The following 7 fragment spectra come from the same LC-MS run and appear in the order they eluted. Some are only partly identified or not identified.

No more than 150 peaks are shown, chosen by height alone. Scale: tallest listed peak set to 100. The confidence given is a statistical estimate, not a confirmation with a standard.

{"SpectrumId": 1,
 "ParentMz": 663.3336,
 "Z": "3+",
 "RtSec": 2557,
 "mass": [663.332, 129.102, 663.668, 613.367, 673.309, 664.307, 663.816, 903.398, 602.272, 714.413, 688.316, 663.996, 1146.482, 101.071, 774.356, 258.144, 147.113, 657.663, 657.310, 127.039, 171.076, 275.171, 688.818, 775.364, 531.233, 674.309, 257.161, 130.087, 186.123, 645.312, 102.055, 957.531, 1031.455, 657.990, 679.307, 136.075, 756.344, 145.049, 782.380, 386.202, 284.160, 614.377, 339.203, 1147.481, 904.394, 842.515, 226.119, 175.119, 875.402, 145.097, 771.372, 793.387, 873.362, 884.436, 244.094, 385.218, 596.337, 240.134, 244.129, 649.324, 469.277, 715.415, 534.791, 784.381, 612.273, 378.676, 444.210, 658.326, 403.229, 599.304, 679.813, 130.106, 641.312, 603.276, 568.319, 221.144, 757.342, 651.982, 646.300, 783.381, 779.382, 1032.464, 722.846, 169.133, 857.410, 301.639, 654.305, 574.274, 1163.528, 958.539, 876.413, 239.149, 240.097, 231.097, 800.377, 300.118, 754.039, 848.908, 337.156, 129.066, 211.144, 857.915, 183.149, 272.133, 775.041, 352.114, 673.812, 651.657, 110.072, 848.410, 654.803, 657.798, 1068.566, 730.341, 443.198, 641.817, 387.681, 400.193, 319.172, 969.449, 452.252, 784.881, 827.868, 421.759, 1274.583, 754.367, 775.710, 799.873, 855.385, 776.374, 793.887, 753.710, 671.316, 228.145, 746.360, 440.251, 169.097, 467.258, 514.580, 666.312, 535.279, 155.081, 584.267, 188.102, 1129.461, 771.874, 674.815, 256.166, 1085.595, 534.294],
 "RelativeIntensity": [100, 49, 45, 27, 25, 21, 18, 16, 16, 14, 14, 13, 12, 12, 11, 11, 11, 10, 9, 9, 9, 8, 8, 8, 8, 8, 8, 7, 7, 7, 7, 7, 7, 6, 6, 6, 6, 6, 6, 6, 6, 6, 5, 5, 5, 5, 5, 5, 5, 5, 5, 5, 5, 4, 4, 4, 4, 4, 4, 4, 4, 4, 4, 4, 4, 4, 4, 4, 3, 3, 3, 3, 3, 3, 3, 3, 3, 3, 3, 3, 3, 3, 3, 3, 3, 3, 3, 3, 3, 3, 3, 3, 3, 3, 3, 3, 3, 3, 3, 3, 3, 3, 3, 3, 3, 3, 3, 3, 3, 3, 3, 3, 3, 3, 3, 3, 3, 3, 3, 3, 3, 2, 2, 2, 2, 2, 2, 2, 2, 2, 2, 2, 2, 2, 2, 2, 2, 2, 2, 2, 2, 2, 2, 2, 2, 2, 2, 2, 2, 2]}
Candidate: no confident match
Neutral mass: 1986.979 Da

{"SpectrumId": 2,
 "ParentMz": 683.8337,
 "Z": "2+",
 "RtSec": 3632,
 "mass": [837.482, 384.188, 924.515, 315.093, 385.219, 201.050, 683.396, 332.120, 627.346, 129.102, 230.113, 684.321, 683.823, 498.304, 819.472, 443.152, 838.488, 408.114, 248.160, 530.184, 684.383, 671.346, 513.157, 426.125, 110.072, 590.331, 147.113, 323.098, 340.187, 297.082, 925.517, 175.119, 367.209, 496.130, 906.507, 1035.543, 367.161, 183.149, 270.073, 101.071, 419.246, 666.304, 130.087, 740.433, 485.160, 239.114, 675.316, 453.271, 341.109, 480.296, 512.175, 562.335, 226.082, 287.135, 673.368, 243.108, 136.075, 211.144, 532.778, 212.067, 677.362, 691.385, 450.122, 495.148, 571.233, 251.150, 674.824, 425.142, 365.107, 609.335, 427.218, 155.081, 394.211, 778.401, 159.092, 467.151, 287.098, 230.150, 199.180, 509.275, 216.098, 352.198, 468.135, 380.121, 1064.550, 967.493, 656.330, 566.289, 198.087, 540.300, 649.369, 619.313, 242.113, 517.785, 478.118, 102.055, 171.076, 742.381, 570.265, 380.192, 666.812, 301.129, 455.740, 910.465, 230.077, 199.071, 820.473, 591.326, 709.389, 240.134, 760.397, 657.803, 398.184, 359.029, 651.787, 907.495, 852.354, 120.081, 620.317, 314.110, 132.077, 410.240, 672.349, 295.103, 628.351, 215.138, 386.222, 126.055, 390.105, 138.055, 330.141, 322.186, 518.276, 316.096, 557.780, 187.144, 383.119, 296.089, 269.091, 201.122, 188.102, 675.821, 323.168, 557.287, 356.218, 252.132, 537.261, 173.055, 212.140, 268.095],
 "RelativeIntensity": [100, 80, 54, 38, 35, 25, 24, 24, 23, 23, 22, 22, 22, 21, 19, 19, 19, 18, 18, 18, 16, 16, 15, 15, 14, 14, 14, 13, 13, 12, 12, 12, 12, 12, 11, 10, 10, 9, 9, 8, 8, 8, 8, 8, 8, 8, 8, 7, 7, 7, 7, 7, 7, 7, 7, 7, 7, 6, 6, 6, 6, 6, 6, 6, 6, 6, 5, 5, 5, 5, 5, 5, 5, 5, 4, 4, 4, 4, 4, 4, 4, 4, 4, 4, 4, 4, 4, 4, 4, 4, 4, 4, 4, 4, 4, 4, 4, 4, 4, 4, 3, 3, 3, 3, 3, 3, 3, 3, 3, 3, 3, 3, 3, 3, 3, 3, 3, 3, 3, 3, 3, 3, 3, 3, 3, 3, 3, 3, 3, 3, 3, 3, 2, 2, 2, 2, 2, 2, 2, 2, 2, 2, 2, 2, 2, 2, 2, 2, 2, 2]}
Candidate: (+27.99)-GDNQSPIELHTK
Reliability: 90%
PTMs: formylation on the N-terminus | Chemical formula: C57H91N17O22 | Calculated monoisotopic mass: 1365.6525 Da | Mass error: +0.3 ppm | Bonds covered: 10 of 11 | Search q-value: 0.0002 | Neutral mass: 1365.653 Da | Order not shown by the fragments: G1-D2
Peak annotations: [(101.071, "Imm-Q"), (102.055, "Imm-E"), (110.072, "Imm-H"), (129.102, "y1-H2O"), (130.087, "y1-NH3"), (147.113, "y1"), (173.055, "a2"), (183.149, "int. PI-CO"), (188.102, "int. QS-CO"), (198.087, "int. QS-H2O"), (201.050, "b2"), (211.144, "int. PI"), (216.098, "int. QS"), (230.077, "int. DN"), (230.150, "y2-H2O"), (239.114, "int. HT"), (243.108, "int. NQ"), (248.160, "y2"), (251.150, "int. LH"), (287.098, "a3"), (297.082, "b3-H2O"), (315.093, "b3"), (316.096, "b3 M+1"), (330.141, "int. NQS"), (340.187, "int. PIE"), (352.198, "int. LHT"), (356.218, "int. IEL"), (367.209, "y3-H2O"), (380.192, "int. ELH"), (385.219, "y3"), (386.222, "y3 M+1"), (410.240, "y7-H2O^2"), (419.246, "y7^2"), (425.142, "b4-H2O"), (426.125, "b4-NH3"), (427.218, "int. SPIE"), (443.152, "b4"), (453.271, "int. PIEL"), (480.296, "y4-H2O"), (498.304, "y4"), (512.175, "b5-H2O"), (513.157, "b5-NH3"), (517.785, "y9-H2O^2"), (518.276, "y9-NH3^2"), (530.184, "b5"), (590.331, "int. PIELH"), (609.335, "y5-H2O"), (627.346, "y5"), (628.351, "y5 M+1"), (674.824, "parent-H2O^2"), (675.316, "parent-NH3^2"), (675.821, "parent-NH3^2 M+1"), (740.433, "y6"), (819.472, "y7-H2O"), (820.473, "y7-H2O M+1"), (837.482, "y7"), (838.488, "y7 M+1"), (906.507, "y8-H2O"), (907.495, "y8-NH3"), (924.515, "y8"), (925.517, "y8 M+1"), (1035.543, "y9-NH3")]

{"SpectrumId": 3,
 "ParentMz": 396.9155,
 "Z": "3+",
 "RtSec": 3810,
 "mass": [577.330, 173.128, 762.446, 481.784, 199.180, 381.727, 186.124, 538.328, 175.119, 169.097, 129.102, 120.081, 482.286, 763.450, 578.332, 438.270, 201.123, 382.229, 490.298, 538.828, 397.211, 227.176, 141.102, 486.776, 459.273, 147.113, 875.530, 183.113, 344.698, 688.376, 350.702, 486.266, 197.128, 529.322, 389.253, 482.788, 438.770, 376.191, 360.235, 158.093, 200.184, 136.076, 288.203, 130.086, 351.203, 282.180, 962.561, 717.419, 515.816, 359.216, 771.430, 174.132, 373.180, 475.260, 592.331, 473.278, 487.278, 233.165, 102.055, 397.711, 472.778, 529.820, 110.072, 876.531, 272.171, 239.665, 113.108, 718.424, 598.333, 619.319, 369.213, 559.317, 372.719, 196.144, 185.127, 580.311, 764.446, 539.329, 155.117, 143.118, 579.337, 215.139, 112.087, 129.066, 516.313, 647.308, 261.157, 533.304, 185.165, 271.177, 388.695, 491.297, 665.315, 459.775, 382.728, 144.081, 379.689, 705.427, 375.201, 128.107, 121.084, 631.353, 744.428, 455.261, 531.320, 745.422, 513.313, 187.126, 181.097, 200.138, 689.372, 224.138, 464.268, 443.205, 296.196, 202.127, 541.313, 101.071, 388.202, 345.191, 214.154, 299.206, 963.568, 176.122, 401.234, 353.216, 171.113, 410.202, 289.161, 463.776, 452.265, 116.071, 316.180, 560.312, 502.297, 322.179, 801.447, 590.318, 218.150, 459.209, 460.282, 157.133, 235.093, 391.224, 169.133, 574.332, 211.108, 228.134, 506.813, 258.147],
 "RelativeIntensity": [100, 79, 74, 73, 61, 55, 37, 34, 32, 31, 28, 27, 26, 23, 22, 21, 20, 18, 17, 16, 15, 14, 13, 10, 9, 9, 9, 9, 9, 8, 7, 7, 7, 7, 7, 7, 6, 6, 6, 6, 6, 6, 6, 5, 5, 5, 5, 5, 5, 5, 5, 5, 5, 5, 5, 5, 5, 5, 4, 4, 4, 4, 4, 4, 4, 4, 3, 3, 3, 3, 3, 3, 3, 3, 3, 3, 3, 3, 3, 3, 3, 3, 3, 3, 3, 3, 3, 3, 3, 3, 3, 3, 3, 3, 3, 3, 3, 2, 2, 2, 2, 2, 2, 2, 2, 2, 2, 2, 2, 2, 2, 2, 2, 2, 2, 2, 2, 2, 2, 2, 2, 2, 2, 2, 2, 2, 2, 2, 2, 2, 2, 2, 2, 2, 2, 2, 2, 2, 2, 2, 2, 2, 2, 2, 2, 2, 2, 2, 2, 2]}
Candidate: ILSIK(+57.02)STTLR
Reliability: 75%
Runners-up: another sequence or form, probability 25%
Neutral mass: 1187.725 Da
Peak annotations: [(112.087, "Imm-R-NH3"), (158.093, "y1-NH3"), (173.128, "int. LS-CO"), (174.132, "int. LS-CO M+1"), (175.119, "y1"), (176.122, "y1 M+1"), (183.113, "int. LS-H2O"), (186.124, "y3-H2O^2"), (197.128, "int. TL-H2O"), (199.180, "a2"), (200.184, "a2 M+1"), (201.123, "int. LS"), (202.127, "int. LS M+1"), (215.139, "int. TL"), (227.176, "b2"), (271.177, "y2-NH3"), (288.203, "y2"), (296.196, "b3-H2O"), (299.206, "int. IK(+57.02)"), (372.719, "y6-H2O^2"), (381.727, "y6^2"), (382.229, "y6^2 M+1"), (382.728, "y6^2 M+2"), (389.253, "y3"), (438.270, "y7^2"), (438.770, "y7^2 M+1"), (472.778, "y8-H2O^2"), (473.278, "y8-H2O^2 M+1"), (481.784, "y8^2"), (482.286, "y8^2 M+1"), (482.788, "y8^2 M+2"), (490.298, "y4"), (491.297, "y4 M+1"), (529.322, "y9-H2O^2"), (529.820, "y9-H2O^2 M+1"), (538.328, "y9^2"), (538.828, "y9^2 M+1"), (539.329, "y9^2 M+2"), (559.317, "y5-H2O"), (577.330, "y5"), (578.332, "y5 M+1"), (579.337, "y5 M+2"), (745.422, "y6-NH3"), (762.446, "y6"), (763.450, "y6 M+1"), (764.446, "y6 M+2"), (875.530, "y7"), (876.531, "y7 M+1"), (962.561, "y8"), (963.568, "y8 M+1")]

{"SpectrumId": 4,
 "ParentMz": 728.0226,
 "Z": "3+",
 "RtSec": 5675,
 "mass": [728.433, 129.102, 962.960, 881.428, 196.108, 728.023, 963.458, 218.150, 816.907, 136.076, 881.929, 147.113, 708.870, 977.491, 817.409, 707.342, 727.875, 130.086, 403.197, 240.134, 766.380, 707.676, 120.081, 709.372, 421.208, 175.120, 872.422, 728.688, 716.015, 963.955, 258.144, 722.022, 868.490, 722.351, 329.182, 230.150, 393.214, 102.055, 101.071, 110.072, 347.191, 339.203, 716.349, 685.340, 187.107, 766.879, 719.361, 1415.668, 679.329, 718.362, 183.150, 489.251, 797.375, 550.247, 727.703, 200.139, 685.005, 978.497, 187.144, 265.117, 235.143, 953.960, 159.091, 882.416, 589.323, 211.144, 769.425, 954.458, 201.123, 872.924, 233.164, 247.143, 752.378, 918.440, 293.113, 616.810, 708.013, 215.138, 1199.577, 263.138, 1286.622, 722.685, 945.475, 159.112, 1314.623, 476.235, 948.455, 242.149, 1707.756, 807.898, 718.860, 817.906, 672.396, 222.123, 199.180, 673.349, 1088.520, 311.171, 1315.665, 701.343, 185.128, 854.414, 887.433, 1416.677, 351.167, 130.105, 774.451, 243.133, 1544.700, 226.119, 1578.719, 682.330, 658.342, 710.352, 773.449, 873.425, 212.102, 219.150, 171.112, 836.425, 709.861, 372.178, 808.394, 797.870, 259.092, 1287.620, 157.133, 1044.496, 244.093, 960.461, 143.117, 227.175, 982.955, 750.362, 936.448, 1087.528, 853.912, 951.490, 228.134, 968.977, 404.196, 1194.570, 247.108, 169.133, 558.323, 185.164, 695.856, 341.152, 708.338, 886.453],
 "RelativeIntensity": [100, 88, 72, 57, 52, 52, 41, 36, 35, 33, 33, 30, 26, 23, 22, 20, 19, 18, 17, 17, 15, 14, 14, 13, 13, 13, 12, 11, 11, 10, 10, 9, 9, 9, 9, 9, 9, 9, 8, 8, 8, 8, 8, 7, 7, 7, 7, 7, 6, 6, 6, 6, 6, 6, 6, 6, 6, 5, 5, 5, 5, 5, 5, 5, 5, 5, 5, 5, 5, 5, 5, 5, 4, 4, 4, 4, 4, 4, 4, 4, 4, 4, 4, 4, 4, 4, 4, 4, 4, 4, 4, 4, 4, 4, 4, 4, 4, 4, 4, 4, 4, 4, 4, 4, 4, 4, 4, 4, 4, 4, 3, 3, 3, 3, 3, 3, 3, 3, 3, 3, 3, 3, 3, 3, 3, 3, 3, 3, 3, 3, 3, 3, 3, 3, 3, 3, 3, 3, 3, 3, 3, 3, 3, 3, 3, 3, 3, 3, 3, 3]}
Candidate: (+27.99)-TKYETDAIQRTEELEEAK
Reliability: 60%
Runners-up: TK(+27.99)YETDAIQRTEELEEAK, probability 20%; T(+27.99)KYETDAIQRTEELEEAK, probability 10%
Positional isomers that this scan does not fully resolve.
Neutral mass: 2181.046 Da
Peak annotations under the best match: [(101.071, "Imm-Q"), (102.055, "a1"), (129.102, "y1-H2O"), (130.086, "y1-NH3"), (130.105, "y1-H2O M+1"), (136.076, "Imm-Y"), (147.113, "y1"), (157.133, "int. AI-CO"), (185.128, "int. AI"), (200.139, "y2-H2O"), (201.123, "y2-NH3"), (215.138, "int. EL-CO"), (218.150, "y2"), (230.150, "a2"), (240.134, "b2-H2O"), (242.149, "int. IQ"), (243.133, "int. EL"), (258.144, "b2"), (259.092, "int. EE"), (265.117, "int. YE-CO"), (293.113, "int. YE"), (329.182, "y3-H2O"), (347.191, "y3"), (351.167, "y6-NH3^2"), (372.178, "int. EEL"), (393.214, "a3"), (403.197, "b3-H2O"), (421.208, "b3"), (476.235, "y4"), (550.247, "b4"), (589.323, "y5"), (616.810, "y10^2"), (673.349, "y11^2"), (685.005, "y17^3"), (685.340, "y17^3 M+1"), (708.870, "y12^2"), (709.372, "y12^2 M+1"), (718.362, "y6"), (722.022, "parent-H2O^3"), (722.351, "parent-H2O^3 M+1"), (722.685, "parent-H2O^3 M+2"), (728.023, "parent^3"), (766.380, "y13^2"), (766.879, "y13^2 M+1"), (797.375, "b13^2"), (797.870, "b13^2 M+1"), (807.898, "y14-H2O^2"), (808.394, "y14-H2O^2 M+1"), (816.907, "y14^2"), (817.409, "y14^2 M+1"), (817.906, "y14^2 M+2"), (853.912, "b14^2"), (854.414, "b14^2 M+1"), (872.422, "y15-H2O^2"), (872.924, "y15-H2O^2 M+1"), (873.425, "y15-H2O^2 M+2"), (881.428, "y15^2"), (881.929, "y15^2 M+1"), (918.440, "b15^2"), (948.455, "y8"), (953.960, "y16-H2O^2"), (954.458, "y16-H2O^2 M+1"), (962.960, "y16^2"), (963.458, "y16^2 M+1"), (963.955, "y16^2 M+2"), (982.955, "b16^2"), (1087.528, "y9-NH3")]

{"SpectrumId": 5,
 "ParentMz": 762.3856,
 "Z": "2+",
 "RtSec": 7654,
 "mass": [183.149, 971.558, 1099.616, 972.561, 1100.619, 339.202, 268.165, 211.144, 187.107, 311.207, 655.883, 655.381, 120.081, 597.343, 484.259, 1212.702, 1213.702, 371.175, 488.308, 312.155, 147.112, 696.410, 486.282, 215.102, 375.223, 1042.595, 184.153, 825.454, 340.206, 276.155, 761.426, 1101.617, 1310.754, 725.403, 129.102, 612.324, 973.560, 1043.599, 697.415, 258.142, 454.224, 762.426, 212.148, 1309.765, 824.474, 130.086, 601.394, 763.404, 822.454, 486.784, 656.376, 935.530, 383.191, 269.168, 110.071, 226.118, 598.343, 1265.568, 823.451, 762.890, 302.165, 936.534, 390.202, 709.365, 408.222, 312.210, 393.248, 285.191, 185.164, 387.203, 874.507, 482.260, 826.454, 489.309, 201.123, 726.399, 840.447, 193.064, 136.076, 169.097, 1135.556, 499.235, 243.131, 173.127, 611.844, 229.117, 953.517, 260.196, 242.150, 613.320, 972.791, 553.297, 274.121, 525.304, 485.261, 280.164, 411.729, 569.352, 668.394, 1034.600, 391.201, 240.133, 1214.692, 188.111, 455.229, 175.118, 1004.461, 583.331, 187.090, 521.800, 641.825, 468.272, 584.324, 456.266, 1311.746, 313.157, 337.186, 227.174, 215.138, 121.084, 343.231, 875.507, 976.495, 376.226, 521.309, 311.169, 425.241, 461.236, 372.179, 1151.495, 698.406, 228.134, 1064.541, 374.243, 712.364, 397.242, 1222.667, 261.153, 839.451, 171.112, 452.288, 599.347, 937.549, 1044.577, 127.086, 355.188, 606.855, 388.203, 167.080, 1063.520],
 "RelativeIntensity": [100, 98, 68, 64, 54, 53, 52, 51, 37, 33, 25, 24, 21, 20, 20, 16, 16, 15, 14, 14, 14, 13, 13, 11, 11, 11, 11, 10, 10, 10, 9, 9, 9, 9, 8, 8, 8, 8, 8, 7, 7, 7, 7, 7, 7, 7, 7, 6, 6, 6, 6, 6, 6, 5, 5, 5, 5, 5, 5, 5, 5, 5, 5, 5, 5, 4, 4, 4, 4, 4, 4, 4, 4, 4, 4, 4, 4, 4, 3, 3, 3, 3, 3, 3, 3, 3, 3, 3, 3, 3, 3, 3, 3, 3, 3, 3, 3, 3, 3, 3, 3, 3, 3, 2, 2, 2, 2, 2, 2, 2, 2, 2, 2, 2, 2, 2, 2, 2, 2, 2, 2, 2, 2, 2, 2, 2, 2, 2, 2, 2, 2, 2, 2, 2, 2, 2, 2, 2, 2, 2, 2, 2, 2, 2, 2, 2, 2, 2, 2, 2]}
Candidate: (+27.99)-TIFASHGNFFNIK
Reliability: 40%
Runners-up: another sequence or form, probability 60%
Neutral mass: 1522.757 Da
Peak annotations: [(110.071, "Imm-H"), (120.081, "Imm-F"), (121.084, "Imm-F M+1"), (129.102, "y1-H2O"), (130.086, "y1-NH3"), (147.112, "y1"), (215.138, "a2"), (243.131, "b2"), (260.196, "y2"), (374.243, "y3"), (390.202, "b3"), (461.236, "b4"), (521.309, "y4"), (839.451, "y7"), (976.495, "y8"), (1063.520, "y9")]

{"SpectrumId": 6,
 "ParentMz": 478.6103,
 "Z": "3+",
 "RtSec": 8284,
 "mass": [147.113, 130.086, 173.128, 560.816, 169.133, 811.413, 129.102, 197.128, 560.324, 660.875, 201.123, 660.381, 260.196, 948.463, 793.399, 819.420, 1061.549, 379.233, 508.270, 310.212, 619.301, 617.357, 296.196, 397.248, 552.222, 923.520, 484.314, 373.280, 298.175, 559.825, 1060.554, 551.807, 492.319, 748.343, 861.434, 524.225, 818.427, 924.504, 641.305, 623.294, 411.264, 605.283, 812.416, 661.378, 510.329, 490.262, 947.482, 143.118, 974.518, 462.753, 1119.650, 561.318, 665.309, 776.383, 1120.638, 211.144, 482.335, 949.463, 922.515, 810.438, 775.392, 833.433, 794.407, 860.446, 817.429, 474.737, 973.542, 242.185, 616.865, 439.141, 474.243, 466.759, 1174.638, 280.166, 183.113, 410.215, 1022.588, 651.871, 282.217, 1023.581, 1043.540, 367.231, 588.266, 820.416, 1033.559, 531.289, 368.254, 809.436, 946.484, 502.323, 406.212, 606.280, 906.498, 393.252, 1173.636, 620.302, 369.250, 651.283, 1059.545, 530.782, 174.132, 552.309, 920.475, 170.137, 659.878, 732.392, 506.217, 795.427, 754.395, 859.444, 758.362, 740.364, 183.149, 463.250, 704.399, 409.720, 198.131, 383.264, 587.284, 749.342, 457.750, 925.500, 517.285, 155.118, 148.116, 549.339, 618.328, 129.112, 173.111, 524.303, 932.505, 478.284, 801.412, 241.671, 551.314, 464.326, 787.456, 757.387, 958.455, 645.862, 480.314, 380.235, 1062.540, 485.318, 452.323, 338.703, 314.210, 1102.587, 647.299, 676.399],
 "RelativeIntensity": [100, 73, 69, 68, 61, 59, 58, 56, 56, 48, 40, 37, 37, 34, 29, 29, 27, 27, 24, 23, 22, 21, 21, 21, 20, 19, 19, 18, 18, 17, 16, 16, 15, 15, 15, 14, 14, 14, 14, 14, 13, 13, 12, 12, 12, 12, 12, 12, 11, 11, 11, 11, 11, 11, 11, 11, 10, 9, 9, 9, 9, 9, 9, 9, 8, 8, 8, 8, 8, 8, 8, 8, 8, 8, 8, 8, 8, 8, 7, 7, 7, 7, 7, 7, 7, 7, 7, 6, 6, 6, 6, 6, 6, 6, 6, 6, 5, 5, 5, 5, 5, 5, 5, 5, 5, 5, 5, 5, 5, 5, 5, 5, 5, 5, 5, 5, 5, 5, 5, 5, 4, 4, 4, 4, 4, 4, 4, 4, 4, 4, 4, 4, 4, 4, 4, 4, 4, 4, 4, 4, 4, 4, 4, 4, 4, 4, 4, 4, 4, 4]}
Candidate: ISLPVIGLDELLK with an aluminium ion in place of three protons (+23.958 Da); the site is not settled
Reliability: 90%
Neutral mass: 1432.809 Da
Peak annotations: [(129.102, "y1-H2O"), (130.086, "y1-NH3"), (147.113, "y1"), (148.116, "y1 M+1"), (169.133, "int. PV-CO"), (170.137, "int. PV-CO M+1"), (173.128, "a2"), (174.132, "a2 M+1"), (183.113, "b2-H2O"), (183.149, "int. LP-CO"), (197.128, "int. PV"), (198.131, "int. PV M+1"), (201.123, "b2"), (211.144, "int. LP"), (242.185, "y2-H2O"), (260.196, "y2"), (280.166, "int. SLP-H2O"), (296.196, "b3-H2O"), (298.175, "int. SLP"), (310.212, "int. LPV"), (314.210, "b3"), (373.280, "y3"), (383.264, "a4"), (393.252, "b4-H2O"), (397.248, "int. SLPV"), (406.212, "y7^2"), (411.264, "b4"), (439.141, "int. GLD(+23.96)E"), (462.753, "y8^2"), (463.250, "y8^2 M+1"), (482.335, "a5"), (484.314, "y4-H2O"), (485.318, "y4-H2O M+1"), (492.319, "b5-H2O"), (502.323, "y4"), (510.329, "b5"), (551.807, "y10-H2O^2"), (552.309, "y10-H2O^2 M+1"), (560.816, "y10^2"), (561.318, "y10^2 M+1"), (617.357, "y11^2"), (619.301, "int. PVIGLD(+23.96)"), (620.302, "int. PVIGLD(+23.96) M+1"), (623.294, "y5-H2O"), (641.305, "y5"), (651.871, "y12-H2O^2"), (660.875, "y12^2"), (661.378, "y12^2 M+1"), (754.395, "y6"), (793.399, "y7-H2O"), (794.407, "y7-H2O M+1"), (811.413, "y7"), (812.416, "y7 M+1"), (906.498, "y8-H2O"), (924.504, "y8"), (925.500, "y8 M+1"), (932.505, "b9"), (1033.559, "a10"), (1043.540, "b10-H2O"), (1061.549, "b10"), (1120.638, "y10"), (1174.638, "b11")]

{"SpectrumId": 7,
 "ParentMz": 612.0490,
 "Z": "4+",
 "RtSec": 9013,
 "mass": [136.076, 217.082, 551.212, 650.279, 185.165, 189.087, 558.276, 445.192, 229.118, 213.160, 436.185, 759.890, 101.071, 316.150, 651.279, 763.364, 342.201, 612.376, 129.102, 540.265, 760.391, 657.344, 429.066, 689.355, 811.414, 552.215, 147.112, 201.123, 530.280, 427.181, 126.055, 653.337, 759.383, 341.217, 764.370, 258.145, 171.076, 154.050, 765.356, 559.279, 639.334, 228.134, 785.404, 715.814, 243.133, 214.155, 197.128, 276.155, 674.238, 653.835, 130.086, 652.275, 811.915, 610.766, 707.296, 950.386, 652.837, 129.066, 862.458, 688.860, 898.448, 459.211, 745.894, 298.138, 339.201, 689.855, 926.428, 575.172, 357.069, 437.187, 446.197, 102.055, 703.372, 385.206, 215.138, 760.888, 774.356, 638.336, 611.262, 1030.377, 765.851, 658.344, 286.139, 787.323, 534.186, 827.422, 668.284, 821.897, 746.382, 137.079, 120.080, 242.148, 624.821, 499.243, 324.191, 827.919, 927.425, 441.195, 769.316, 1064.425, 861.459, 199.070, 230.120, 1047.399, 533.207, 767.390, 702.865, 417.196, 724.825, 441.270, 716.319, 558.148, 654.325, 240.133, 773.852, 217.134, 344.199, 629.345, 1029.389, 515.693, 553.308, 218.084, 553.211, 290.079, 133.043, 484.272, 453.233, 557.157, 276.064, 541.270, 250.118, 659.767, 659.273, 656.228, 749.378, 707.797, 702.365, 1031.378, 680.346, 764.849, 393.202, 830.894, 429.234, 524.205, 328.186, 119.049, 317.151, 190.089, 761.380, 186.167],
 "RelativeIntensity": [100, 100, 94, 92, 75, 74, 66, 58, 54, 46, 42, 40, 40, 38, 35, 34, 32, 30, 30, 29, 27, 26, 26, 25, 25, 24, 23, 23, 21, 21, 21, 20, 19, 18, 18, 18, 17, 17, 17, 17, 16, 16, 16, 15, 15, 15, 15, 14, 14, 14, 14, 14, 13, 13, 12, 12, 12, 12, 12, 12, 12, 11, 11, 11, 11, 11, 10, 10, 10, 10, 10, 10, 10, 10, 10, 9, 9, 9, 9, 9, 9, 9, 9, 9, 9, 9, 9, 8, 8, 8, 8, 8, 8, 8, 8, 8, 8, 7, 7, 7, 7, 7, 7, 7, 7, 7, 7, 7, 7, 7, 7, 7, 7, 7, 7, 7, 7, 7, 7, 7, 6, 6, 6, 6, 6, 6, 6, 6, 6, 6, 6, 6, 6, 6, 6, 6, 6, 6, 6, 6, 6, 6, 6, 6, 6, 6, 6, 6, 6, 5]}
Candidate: SEVELVQIVIDGVNYLVDC(+57.02)EK + an aluminium ion in place of three protons (+23.958 Da) (site open)
Reliability: 90%
Neutral mass: 2444.167 Da
Peak annotations: [(101.071, "Imm-Q"), (102.055, "Imm-E"), (129.102, "y1-H2O"), (130.086, "y1-NH3"), (133.043, "Imm-C(cam)"), (136.076, "Imm-Y"), (137.079, "Imm-Y M+1"), (147.112, "y1"), (185.165, "int. LV-CO"), (186.167, "int. LV-CO M+1"), (189.087, "a2"), (190.089, "a2 M+1"), (199.070, "b2-H2O"), (201.123, "int. EV-CO"), (213.160, "int. LV"), (214.155, "int. QI-CO"), (215.138, "int. EL-CO"), (217.082, "b2"), (218.084, "b2 M+1"), (228.134, "int. VQ"), (229.118, "int. EV"), (230.120, "int. EV M+1"), (242.148, "int. QI"), (243.133, "int. EL"), (258.145, "y2-H2O"), (276.064, "int. DC(+57.02)"), (276.155, "y2"), (290.079, "int. C(+57.02)E"), (298.138, "b3-H2O"), (316.150, "b3"), (317.151, "b3 M+1"), (324.191, "int. VEL-H2O"), (328.186, "int. LVD"), (341.217, "int. LVQ"), (342.201, "int. VEL"), (417.196, "a4"), (427.181, "b4-H2O"), (436.185, "y3"), (437.187, "y3 M+1"), (441.270, "int. VELV"), (445.192, "b4"), (446.197, "b4 M+1"), (530.280, "a5"), (533.207, "y4-H2O"), (534.186, "y4-NH3"), (540.265, "b5-H2O"), (541.270, "b5-H2O M+1"), (551.212, "y4"), (552.215, "y4 M+1"), (558.276, "b5"), (559.279, "b5 M+1"), (629.345, "a6"), (639.334, "b6-H2O"), (650.279, "y5"), (651.279, "y5 M+1"), (657.344, "b6"), (658.344, "b6 M+1"), (659.273, "y11-H2O^2"), (659.767, "y11-NH3^2"), (715.814, "y12-H2O^2"), (716.319, "y12-H2O^2 M+1"), (724.825, "y12^2"), (763.364, "y6"), (764.370, "y6 M+1"), (767.390, "b7-H2O"), (774.356, "y13^2"), (785.404, "b7"), (830.894, "y14^2"), (926.428, "y7"), (927.425, "y7 M+1")]

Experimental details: Source organism: Mus musculus. Recorded for this sample: genotype: wild type; material: skeletal muscle; extract: integral membrane fraction (carbonate-extracted); time: adult. Protease for the digest: trypsin.